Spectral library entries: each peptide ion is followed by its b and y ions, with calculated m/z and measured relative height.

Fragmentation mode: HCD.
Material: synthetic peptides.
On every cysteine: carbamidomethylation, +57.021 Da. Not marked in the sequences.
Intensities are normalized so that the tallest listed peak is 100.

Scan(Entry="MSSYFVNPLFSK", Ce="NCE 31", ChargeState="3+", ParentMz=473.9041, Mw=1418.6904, peaks=[(147.113, 8, "y1"), (219.080, 74, "b2"), (234.145, 12, "y2"), (296.179, 67, "y5++"), (306.112, 9, "b3"), (381.213, 32, "y3"), (469.175, 15, "b4"), (494.297, 24, "y4"), (591.350, 100, "y5"), (616.244, 21, "b5"), (705.393, 30, "y6"), (715.312, 6, "b6"), (804.461, 11, "y7"), (829.355, 5, "b7"), (951.530, 8, "y8")])

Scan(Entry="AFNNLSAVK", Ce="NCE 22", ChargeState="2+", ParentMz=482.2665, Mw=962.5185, peaks=[(147.113, 12, "y1"), (219.113, 34, "b2"), (246.181, 4, "y2"), (317.218, 4, "y3"), (333.156, 4, "b3"), (373.214, 5, "y7++"), (404.250, 14, "y4"), (446.748, 22, "y8++"), (517.334, 8, "y5"), (560.283, 3, "b5"), (631.377, 17, "y6"), (718.352, 1, "b7"), (745.420, 100, "y7"), (817.420, 3, "b8"), (892.489, 4, "y8")])

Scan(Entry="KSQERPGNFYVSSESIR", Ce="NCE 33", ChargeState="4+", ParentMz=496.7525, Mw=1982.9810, peaks=[(175.119, 27, "y1"), (216.134, 2, "b2"), (288.203, 7, "y2"), (296.158, 3, "y5++"), (339.674, 3, "y6++"), (375.235, 41, "y3"), (449.230, 38, "b8++"), (465.233, 2, "b12+++"), (504.278, 30, "y4"), (522.765, 100, "b9++"), (566.269, 2, "b15+++"), (590.292, 39, "y15+++"), (591.310, 45, "y5"), (604.296, 56, "b10++"), (629.337, 4, "b5"), (653.831, 11, "b11++"), (678.342, 66, "y6"), (697.347, 2, "b12++"), (777.410, 11, "y7"), (897.454, 2, "b8"), (1044.522, 3, "b9")])

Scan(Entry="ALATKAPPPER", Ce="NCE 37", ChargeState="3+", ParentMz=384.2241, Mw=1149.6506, peaks=[(175.119, 50, "y1"), (185.128, 24, "b2"), (249.637, 10, "y4++"), (256.166, 4, "b3"), (298.164, 15, "y5++"), (304.162, 4, "y2"), (327.203, 2, "b7++"), (357.213, 2, "b4"), (401.214, 50, "y3"), (485.308, 3, "b5"), (498.267, 52, "y4"), (540.314, 1, "y10++"), (556.345, 6, "b6"), (595.320, 100, "y5"), (653.398, 2, "b7"), (666.357, 40, "y6"), (794.452, 6, "y7"), (895.500, 1, "y8")])